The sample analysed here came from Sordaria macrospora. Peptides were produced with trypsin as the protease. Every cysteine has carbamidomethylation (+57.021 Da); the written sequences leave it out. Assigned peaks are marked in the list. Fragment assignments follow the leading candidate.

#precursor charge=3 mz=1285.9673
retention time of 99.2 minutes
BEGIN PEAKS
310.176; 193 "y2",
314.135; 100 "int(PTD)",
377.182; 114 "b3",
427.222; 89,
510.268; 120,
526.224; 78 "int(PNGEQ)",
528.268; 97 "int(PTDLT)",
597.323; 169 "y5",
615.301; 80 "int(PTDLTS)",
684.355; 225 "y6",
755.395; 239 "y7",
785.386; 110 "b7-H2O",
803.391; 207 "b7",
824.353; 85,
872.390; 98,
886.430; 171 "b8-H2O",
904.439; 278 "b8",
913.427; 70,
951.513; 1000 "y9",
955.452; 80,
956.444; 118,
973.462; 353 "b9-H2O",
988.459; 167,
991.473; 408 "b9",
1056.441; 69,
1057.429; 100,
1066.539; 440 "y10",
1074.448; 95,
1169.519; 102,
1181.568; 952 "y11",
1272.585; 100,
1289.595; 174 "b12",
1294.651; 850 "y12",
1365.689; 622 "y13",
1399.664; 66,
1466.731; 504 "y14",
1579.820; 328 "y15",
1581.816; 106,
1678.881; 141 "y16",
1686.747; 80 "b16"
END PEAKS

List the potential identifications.
TFQPTDLTSPSNPNGEQYSLVLTAIDDPVASSSIYK (very strong)

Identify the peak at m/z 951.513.
The identity of the m/z 951.513 peak is y9: the last 9 residues (PVASSSIYK), charge 1+.

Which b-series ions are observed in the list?
b3, b7, b8, b9, b12 and b16.

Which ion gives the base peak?
m/z 951.513: y9, the last 9 residues (PVASSSIYK), charge 1+.